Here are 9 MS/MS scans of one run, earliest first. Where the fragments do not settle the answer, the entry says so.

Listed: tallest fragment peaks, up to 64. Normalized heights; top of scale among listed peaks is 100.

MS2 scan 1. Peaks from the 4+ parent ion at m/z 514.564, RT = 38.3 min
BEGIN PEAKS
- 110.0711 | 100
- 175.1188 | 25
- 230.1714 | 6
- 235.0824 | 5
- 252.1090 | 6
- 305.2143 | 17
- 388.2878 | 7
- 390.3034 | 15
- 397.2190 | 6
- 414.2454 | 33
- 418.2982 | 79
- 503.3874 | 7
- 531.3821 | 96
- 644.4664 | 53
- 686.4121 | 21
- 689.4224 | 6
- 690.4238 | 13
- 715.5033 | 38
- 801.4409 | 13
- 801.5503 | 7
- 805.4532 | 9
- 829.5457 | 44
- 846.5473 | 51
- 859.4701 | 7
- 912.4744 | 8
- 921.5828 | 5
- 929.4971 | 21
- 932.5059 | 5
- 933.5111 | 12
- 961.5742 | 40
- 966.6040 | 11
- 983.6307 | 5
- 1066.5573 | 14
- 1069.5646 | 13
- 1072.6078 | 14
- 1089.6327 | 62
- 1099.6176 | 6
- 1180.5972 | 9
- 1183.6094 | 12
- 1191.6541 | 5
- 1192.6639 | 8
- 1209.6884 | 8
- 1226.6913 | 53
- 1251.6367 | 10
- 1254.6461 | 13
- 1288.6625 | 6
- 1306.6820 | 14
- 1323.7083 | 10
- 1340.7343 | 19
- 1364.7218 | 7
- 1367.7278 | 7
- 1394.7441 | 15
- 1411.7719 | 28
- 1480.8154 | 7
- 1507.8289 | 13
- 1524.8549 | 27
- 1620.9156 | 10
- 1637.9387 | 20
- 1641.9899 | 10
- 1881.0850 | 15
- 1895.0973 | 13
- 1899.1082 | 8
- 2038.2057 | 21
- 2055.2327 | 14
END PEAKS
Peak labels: 175.1188 y(1), 414.2454 y(4), 846.5473 y(5), 961.5742 y(6), 1089.6327 y(7), 1226.6913 y(8), 1340.7343 y(9), 1411.7719 y(10), 1524.8549 y(11), 1637.9387 y(12), 418.2982 b(1), 531.3821 b(2), 644.4664 b(3), 715.5033 b(4), 829.5457 b(5), 966.6040 b(6), 1209.6884 b(8), 1641.9899 b(9), 397.2190 y(4)-NH3, 1072.6078 y(7)-NH3, 1323.7083 y(9)-NH3, 1394.7441 y(10)-NH3, 1507.8289 y(11)-NH3, 1620.9156 y(12)-NH3, 1192.6639 b(8)-NH3, 390.3034 a(1), 503.3874 a(2), 801.5503 a(5), 2055.2327 p, 252.1090 internal NH, 110.0711 imm. H, 305.2143 tag ion
Best hit: [TMTpro]-LILANHQDK[TMTpro]PAAR (confidence 99%)
Matched intensity: 74%; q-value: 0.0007; Precursor neutral mass: 2054.227 Da; Order not shown by the fragments: P10-A12

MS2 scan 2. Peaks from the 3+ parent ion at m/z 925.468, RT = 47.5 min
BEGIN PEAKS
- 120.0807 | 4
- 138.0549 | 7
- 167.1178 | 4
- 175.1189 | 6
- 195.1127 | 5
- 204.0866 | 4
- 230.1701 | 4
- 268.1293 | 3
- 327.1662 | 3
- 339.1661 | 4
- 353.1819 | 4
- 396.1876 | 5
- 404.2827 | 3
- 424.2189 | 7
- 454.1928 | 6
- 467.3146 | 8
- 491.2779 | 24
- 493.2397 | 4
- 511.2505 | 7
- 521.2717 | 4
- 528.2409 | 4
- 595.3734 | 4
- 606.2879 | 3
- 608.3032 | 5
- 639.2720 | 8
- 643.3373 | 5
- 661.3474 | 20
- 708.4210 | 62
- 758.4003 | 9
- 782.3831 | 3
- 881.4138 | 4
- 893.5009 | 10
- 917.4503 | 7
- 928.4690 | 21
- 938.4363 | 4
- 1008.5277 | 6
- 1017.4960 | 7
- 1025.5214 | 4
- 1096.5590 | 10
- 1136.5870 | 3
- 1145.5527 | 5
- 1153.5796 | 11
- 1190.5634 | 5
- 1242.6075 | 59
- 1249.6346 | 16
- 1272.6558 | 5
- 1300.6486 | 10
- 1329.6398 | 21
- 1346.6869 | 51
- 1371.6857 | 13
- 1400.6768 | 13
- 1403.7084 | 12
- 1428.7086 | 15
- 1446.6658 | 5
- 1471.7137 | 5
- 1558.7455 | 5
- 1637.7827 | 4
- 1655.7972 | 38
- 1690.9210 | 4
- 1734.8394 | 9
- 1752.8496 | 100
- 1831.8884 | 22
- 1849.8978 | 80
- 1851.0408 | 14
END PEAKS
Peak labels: 1346.6869 y(11), 1403.7084 y(12), 491.2779 b(2), 661.3474 b(4), 758.4003 b(5), 928.4690 b(7), 1025.5214 b(8), 1096.5590 b(9), 1153.5796 b(10), 1300.6486 b(11), 1371.6857 b(12), 1428.7086 b(13), 643.3373 b(4)-H2O, 1272.6558 a(11), 268.1293 internal P[Oxidation]GP, 339.1661 internal P[Oxidation]GPA, 396.1876 internal P[Oxidation]GPAG, 493.2397 internal PP[Oxidation]GPAG, 120.0807 imm. F
Best hit: [TMTpro]-GEP[Oxidation]GPP[Oxidation]GPAGFAGP[Oxidation]P[Oxidation]GADGQP[Oxidation]GAK[TMTpro] (confidence 40%); something else (confidence 60%)
Precursor neutral mass: 2773.382 Da

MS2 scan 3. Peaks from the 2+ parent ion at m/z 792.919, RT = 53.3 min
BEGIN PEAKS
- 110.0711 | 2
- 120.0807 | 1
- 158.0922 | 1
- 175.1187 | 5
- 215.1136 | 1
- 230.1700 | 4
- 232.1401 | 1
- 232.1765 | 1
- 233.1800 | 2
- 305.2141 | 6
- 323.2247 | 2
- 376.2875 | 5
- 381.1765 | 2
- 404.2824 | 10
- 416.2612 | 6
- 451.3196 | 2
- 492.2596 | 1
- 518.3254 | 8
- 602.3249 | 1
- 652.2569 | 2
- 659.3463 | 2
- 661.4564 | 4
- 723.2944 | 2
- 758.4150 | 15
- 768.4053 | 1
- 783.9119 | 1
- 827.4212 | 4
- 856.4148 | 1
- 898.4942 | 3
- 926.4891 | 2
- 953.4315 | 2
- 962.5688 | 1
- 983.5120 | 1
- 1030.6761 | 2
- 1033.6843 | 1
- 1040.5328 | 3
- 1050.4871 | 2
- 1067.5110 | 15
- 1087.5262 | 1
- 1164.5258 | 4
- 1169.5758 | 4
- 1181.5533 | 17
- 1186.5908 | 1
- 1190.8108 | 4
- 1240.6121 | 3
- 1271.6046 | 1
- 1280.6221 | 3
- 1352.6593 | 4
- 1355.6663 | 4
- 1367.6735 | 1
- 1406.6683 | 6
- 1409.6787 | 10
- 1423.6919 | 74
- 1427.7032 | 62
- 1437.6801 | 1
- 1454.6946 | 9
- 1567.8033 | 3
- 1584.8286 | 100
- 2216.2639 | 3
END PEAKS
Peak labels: 175.1187 y(1), 232.1401 y(2), 416.2612 y(4), 602.3249 y(6), 659.3463 y(7), 758.4150 y(8), 1067.5110 y(11), 1181.5533 y(12), 404.2824 b(1), 518.3254 b(2), 827.4212 b(5), 926.4891 b(6), 983.5120 b(7), 1040.5328 b(8), 1169.5758 b(9), 1240.6121 b(10), 158.0922 y(1)-NH3, 215.1136 y(2)-NH3, 856.4148 y(9)-NH3, 953.4315 y(10)-NH3, 1050.4871 y(11)-NH3, 1164.5258 y(12)-NH3, 376.2875 a(1), 898.4942 a(6), 783.9119 p-H2O++, 1584.8286 p, 305.2141 tag ion
Best hit: [TMTpro]-VNPD[Dehydrated]DVGGEALGR (confidence 80%); [TMTpro]-VNPDD[Dehydrated]VGGEALGR (confidence 10%)
Precursor neutral mass: 1583.823 Da

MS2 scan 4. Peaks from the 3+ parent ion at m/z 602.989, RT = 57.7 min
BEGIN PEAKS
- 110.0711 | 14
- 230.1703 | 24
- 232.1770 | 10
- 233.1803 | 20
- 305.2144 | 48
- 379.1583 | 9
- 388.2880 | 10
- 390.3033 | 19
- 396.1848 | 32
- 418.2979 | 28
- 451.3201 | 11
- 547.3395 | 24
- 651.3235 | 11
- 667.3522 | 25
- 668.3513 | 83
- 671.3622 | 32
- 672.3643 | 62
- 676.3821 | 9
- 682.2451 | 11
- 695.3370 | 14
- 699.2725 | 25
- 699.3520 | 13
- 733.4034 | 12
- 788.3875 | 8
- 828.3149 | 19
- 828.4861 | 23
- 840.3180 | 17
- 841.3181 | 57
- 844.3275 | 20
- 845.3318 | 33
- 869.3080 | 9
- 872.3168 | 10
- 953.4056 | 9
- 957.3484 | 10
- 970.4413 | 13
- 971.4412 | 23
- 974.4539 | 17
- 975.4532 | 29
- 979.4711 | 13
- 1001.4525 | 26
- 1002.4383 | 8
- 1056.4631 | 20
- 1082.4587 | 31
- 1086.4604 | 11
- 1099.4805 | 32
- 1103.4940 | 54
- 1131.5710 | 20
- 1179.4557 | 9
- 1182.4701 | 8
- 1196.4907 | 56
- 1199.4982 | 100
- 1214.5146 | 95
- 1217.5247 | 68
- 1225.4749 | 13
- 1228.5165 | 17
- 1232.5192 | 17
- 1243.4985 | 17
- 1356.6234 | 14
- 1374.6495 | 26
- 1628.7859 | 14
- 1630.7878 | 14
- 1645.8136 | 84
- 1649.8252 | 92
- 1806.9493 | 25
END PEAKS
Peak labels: 451.3201 y(1), 1131.5710 y(7), 695.3370 y(9)++, 418.2979 b(1), 547.3395 b(2), 676.3821 b(3), 733.4034 b(4), 1001.4525 b(6), 390.3033 a(1), 1806.9493 p, 305.2144 tag ion
Best hit: [TMTpro]-IEEGMDQINK[TMTpro] plus a sodium ion in place of a proton (+21.982 Da), site not determined (confidence 40%); something else (confidence 60%)
Precursor neutral mass: 1805.945 Da

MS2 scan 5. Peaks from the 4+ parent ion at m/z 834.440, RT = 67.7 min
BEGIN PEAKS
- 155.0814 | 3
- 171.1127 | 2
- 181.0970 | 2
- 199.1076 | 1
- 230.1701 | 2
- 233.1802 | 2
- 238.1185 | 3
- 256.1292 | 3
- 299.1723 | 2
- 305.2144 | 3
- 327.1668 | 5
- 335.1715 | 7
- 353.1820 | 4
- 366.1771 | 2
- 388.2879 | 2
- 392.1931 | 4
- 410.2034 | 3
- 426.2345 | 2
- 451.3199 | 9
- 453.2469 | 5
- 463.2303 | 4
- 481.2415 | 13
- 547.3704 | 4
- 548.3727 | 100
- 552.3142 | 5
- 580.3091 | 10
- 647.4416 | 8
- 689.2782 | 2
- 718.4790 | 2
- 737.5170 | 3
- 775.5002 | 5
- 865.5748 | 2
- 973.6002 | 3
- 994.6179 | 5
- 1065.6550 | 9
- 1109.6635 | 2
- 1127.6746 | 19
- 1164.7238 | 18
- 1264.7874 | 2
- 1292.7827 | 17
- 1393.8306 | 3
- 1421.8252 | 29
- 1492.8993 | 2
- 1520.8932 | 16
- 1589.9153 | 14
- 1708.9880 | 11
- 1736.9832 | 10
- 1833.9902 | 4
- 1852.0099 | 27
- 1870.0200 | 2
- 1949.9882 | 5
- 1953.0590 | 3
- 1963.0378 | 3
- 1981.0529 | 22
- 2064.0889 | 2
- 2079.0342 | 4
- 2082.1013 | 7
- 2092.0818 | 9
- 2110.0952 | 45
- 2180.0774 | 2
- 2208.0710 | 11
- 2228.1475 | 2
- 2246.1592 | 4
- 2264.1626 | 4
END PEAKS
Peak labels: 451.3199 y(1), 548.3727 y(2), 647.4416 y(3), 718.4790 y(4), 775.5002 y(5), 973.6002 y(7), 1127.6746 y(9), 737.5170 b(1), 865.5748 b(2), 994.6179 b(3), 1065.6550 b(4), 1164.7238 b(5), 1292.7827 b(6), 1421.8252 b(7), 1520.8932 b(8), 1949.9882 b(11), 2079.0342 b(12), 2208.0710 b(13), 1109.6635 y(9)-H2O, 1589.9153 b(9)-H3PO4, 1736.9832 b(10)-H3PO4, 1852.0099 b(11)-H3PO4, 1981.0529 b(12)-H3PO4, 2110.0952 b(13)-H3PO4, 2264.1626 b(15)-H3PO4, 1264.7874 a(6), 1393.8306 a(7), 1492.8993 a(8), 2180.0774 a(13), 155.0814 internal PG, 171.1127 internal AV, 181.0970 internal PT-H2O, 199.1076 internal PT, 238.1185 internal GPT-H2O, 256.1292 internal GPT, 299.1723 internal AVQ, 327.1668 internal PTGA, 353.1820 internal PGPT, 410.2034 internal PGPTG, 426.2345 internal PTGAV, 481.2415 internal PGPTGA, 305.2144 tag ion
Best hit: [TMTpro]-K[TMTpro]QEAVQEVS[Phospho]FDEEPGPTGAVPK[TMTpro] (confidence 98%)
Matched intensity: 82%; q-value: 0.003; Protein match: non-specific serine/threonine protein kinase (Mast3, A0A8I6A5R8); Taxon: Rattus norvegicus; Precursor neutral mass: 3333.731 Da; Order not shown by the fragments: S9-D11, P14-G15, P16-T17

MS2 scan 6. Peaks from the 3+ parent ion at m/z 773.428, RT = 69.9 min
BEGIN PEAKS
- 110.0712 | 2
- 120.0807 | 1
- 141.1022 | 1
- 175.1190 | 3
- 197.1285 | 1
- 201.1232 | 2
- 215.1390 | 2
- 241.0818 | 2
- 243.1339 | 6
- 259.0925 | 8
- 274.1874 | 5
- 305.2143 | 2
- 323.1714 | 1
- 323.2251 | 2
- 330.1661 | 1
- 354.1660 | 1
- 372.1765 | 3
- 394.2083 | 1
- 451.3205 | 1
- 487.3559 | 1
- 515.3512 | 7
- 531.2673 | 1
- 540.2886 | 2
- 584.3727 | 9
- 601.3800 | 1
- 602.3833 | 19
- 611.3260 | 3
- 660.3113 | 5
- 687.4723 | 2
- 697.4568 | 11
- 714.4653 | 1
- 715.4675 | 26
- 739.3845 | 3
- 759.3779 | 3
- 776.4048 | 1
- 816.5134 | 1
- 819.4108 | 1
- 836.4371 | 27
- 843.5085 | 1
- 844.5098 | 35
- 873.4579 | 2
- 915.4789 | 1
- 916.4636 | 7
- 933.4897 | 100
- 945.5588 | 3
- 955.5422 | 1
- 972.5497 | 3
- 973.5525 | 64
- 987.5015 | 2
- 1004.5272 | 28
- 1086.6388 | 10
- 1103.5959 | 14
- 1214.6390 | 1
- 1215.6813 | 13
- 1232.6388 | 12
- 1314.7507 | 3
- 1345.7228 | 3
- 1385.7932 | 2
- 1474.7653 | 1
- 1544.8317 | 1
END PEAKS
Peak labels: 175.1190 y(1), 274.1874 y(2), 540.2886 y(4), 611.3260 y(5), 739.3845 y(6), 836.4371 y(7), 933.4897 y(8), 1004.5272 y(9), 1103.5959 y(10), 1232.6388 y(11), 1345.7228 y(12), 1474.7653 y(13), 515.3512 b(2), 602.3833 b(3), 715.4675 b(4), 844.5098 b(5), 973.5525 b(6), 1086.6388 b(7), 1215.6813 b(8), 1314.7507 b(9), 1385.7932 b(10), 819.4108 y(7)-NH3, 915.4789 y(8)-H2O, 916.4636 y(8)-NH3, 987.5015 y(9)-NH3, 584.3727 b(3)-H2O, 697.4568 b(4)-H2O, 955.5422 b(6)-H2O, 487.3559 a(2), 687.4723 a(4), 816.5134 a(5), 945.5588 a(6), 201.1232 internal LS, 215.1390 internal IE-CO, 241.0818 internal EE-H2O, 243.1339 internal IE, 259.0925 internal EE, 323.1714 internal PPQ, 330.1661 internal SIE, 354.1660 internal IEE-H2O, 372.1765 internal IEE, 394.2083 internal APPQ, 531.2673 internal PPQAH, 660.3113 internal PPQAHE, 110.0712 imm. H, 305.2143 tag ion
Best hit: [TMTpro]-PLSIEEIEVAPPQAHEVR (confidence 99%)
Matched intensity: 95%; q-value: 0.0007; Precursor neutral mass: 2317.262 Da; Order not shown by the fragments: P1-L2, H15-E16

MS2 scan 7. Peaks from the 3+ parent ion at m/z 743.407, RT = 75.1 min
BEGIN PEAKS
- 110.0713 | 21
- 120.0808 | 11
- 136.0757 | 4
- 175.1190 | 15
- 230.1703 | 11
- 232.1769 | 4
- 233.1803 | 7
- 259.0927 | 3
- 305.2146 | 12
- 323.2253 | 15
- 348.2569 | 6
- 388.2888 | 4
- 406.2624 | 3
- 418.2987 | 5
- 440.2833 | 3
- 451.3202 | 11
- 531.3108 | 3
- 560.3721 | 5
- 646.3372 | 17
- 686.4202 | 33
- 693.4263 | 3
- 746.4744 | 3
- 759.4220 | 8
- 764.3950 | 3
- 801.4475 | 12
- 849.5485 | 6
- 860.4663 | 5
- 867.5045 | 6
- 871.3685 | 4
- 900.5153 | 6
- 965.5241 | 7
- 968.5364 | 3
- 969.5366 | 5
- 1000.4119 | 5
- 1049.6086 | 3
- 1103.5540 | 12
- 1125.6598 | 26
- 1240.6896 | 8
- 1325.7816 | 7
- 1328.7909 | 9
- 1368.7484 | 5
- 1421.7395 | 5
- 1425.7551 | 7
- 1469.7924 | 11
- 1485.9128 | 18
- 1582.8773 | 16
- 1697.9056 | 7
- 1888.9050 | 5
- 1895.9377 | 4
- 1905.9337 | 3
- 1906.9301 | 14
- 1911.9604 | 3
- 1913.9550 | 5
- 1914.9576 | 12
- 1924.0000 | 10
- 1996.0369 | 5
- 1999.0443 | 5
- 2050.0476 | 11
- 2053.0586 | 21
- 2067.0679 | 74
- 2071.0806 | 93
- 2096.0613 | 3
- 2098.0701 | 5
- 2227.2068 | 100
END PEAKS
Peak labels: 175.1190 y(1), 849.5485 y(4), 1125.6598 y(6), 1240.6896 y(7), 1368.7484 y(8), 1469.7924 y(9), 1582.8773 y(10), 1697.9056 y(11), 531.3108 b(2), 646.3372 b(3), 759.4220 b(4), 860.4663 b(5), 1103.5540 b(7), 120.0808 imm. F, 305.2146 tag ion
Best hit: [TMTpro]-PEDLTQDFEELK[TMTpro]R (confidence 99%)
Matched intensity: 21%; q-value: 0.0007; Precursor neutral mass: 2227.199 Da; Order not shown by the fragments: P1-E2, F8-E9, E10-K12

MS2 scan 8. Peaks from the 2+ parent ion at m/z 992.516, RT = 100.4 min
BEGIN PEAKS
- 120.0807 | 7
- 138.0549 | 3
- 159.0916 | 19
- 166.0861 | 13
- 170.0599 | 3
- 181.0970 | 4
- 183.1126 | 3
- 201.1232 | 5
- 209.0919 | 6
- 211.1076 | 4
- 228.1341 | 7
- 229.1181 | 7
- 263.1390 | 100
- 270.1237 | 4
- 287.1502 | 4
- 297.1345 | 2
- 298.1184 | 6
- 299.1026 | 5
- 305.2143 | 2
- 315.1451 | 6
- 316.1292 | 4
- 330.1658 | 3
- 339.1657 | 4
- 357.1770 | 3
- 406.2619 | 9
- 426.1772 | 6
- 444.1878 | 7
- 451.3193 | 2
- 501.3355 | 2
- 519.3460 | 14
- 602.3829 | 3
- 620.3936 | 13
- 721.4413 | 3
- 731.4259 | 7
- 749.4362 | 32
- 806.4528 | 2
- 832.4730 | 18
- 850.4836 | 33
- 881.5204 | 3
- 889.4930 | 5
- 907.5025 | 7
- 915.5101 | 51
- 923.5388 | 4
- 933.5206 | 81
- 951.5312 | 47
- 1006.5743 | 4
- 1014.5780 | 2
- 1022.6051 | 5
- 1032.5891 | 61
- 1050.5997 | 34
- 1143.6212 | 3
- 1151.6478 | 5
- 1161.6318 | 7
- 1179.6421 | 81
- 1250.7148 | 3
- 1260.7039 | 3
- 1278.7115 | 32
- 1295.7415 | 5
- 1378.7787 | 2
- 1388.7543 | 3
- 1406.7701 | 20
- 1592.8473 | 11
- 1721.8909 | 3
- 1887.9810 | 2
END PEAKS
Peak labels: 166.0861 y(1), 263.1390 y(2), 406.2619 b(1), 519.3460 b(2), 620.3936 b(3), 749.4362 b(4), 850.4836 b(5), 951.5312 b(6), 1050.5997 b(7), 1179.6421 b(8), 1278.7115 b(9), 1406.7701 b(10), 1592.8473 b(11), 1721.8909 b(12), 501.3355 b(2)-H2O, 602.3829 b(3)-H2O, 731.4259 b(4)-H2O, 832.4730 b(5)-H2O, 933.5206 b(6)-H2O, 1032.5891 b(7)-H2O, 1161.6318 b(8)-H2O, 1260.7039 b(9)-H2O, 1388.7543 b(10)-H2O, 721.4413 a(4), 923.5388 a(6), 1022.6051 a(7), 1151.6478 a(8), 1250.7148 a(9), 1378.7787 a(10), 183.1126 internal TV-H2O, 201.1232 internal TV, 211.1076 internal VE-H2O, 228.1341 internal VQ, 229.1181 internal VE, 287.1502 internal QW-CO, 298.1184 internal WE-H2O, 315.1451 internal QW, 316.1292 internal WE, 330.1658 internal TVE, 339.1657 internal EVQ-H2O, 357.1770 internal EVQ, 426.1772 internal QWE-H2O, 444.1878 internal QWE, 120.0807 imm. F, 159.0916 imm. W, 305.2143 tag ion
Best hit: [TMTpro]-TITETTVEVQWEPF (confidence 99%)
Matched intensity: 87%; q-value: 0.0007; Protein match: Tenascin-R (Tnr, Q05546); Taxon: Rattus norvegicus; Precursor neutral mass: 1983.017 Da; Order not shown by the fragments: none

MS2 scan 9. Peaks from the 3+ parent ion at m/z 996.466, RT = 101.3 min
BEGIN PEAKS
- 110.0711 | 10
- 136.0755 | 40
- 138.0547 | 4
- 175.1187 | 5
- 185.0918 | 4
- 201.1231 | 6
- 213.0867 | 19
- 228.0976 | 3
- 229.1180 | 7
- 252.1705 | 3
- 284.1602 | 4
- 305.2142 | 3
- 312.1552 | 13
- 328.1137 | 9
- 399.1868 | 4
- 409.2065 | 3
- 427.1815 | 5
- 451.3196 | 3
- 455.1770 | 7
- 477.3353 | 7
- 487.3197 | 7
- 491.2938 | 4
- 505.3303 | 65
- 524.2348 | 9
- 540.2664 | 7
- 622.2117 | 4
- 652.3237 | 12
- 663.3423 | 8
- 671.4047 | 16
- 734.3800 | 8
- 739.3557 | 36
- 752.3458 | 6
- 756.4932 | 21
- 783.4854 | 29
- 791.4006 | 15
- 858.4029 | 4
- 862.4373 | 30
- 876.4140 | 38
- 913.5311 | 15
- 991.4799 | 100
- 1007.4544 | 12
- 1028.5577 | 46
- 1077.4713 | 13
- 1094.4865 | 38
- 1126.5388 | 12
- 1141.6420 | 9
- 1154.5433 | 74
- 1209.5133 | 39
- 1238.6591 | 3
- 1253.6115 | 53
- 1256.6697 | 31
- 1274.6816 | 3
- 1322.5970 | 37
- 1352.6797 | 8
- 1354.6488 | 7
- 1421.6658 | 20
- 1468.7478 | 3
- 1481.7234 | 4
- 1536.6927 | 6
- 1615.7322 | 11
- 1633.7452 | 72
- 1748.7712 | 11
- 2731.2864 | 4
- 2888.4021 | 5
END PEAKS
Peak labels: 175.1187 y(1), 652.3237 y(5), 739.3557 y(6), 876.4140 y(7), 1007.4544 y(8), 1094.4865 y(9), 1209.5133 y(10), 1322.5970 y(11), 1421.6658 y(12), 1536.6927 y(13), 1633.7452 y(14), 1748.7712 y(15), 505.3303 b(2), 1126.5388 b(7), 1354.6488 b(9), 858.4029 y(7)-H2O, 1615.7322 y(14)-H2O, 487.3197 b(2)-H2O, 671.4047 b(4)-H3PO4, 913.5311 b(6)-H3PO4, 1028.5577 b(7)-H3PO4, 1141.6420 b(8)-H3PO4, 1256.6697 b(9)-H3PO4, 1468.7478 b(11)-H3PO4, 477.3353 a(2), 185.0918 internal DP-CO, 201.1231 internal SL, 213.0867 internal DP, 229.1180 internal DI, 312.1552 internal PDV, 328.1137 internal DPD, 427.1815 internal DPDV, 540.2664 internal PDVLD, 622.2117 internal PS[Phospho]LED, 110.0711 imm. H, 305.2142 tag ion
Best hit: [TMTpro]-SLPS[Phospho]LEDIDPDVLDSMHSLGC[Carbamidomethyl]FR (confidence 95%)
Matched intensity: 58%; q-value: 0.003; Protein match: Serine/threonine-protein kinase BRSK2 (Brsk2, D3ZML2); Taxon: Rattus norvegicus; Precursor neutral mass: 2986.376 Da; Order not shown by the fragments: S1-L2, P3-D7, L19-F22

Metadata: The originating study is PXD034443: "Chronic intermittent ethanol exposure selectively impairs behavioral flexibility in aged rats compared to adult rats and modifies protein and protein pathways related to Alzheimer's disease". Organism of origin: Rattus norvegicus. The sample: material: hippocampus; time: aged (70 weeks old at start); tmt mix: ethanol gavage and water gavage rats; fraction: 18. For digestion, trypsin was used. The measurements were made on Q Exactive HF.